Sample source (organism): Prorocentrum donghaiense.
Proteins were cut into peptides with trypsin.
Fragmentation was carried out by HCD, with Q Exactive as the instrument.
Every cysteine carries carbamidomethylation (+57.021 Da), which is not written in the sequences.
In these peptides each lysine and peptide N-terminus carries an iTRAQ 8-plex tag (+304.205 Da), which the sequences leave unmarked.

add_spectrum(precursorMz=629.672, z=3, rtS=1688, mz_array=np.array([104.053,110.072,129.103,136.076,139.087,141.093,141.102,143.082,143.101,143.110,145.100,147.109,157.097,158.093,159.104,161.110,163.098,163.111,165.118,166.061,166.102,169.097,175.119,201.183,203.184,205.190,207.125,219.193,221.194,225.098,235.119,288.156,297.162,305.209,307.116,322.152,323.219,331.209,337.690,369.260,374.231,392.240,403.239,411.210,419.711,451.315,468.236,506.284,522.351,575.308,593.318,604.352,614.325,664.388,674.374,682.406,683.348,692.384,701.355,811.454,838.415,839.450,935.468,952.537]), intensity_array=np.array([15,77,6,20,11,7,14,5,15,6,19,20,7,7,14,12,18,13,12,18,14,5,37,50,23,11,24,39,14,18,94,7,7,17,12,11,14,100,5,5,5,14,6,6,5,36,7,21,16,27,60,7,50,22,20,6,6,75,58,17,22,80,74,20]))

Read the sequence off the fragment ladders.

The precursor is at m/z 629.672, its charge is 3+, and its neutral mass is 1885.994 Da.

y series, C-terminal end first, starting from the mass of water plus a proton (19.018):
y1 175.119: +156.101 = R
y(n) 331.209: +156.090 = possibly R, or G + V (order not shown)
y(n) 614.325: +283.116 = possibly P + W (order not shown)
y(n) 701.355: +87.030 = S
y(n) 838.415: +137.060 = H
y(n) 935.468: +97.053 = P
From: last y ion; to: whole peptide (MH+); difference: 951.53 = a stretch of undetermined residues

The b-ion series, read from the N-terminus, with a start of 1.007 (one proton):
b1 392.240: +391.233 = S with the terminal +304.21
b2 506.284: +114.044 = N
b3 593.318: +87.034 = S
b4 692.384: +99.066 = V
b5 839.450: +147.066 = F
b6 952.537: +113.087 = L/I

So far the sequence reads SNSVFLPHS{283.116}{156.090}R, with masses in place of the unread parts. Each L may be isoleucine.

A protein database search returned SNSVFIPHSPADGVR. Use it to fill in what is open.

283.116 Da is PAD, whose residues add up to 283.117.
156.090 Da is GV, whose residues add up to 156.090.
The whole peptide comes to 1885.995 Da, against 1885.994 measured.

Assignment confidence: near certain
Annotation: {"y_3": 331.209, "int PH": 235.119, "b_5": 839.450, "Imm-H": 110.072, "b_4": 692.384, "y_9": 935.468, "b_3": 593.318, "y_7": 701.355, "y_6": 614.325, "y_1": 175.119, "b_3-H2O": 575.308, "int PH-CO": 207.125, "y_8": 838.415, "a_4": 664.388, "b_2": 506.284, "b_4-H2O": 674.374, "b_6": 952.537, "int HS": 225.098, "a_5": 811.454, "int PA-CO": 141.102, "b_1": 392.240, "int PHS": 322.152, "y_1-NH3": 158.093, "int GV": 157.097, "y_9^2+": 468.236, "int GV-CO": 129.103, "y_7-H2O": 683.348, "y_8^2+": 419.711, "int PA": 169.097}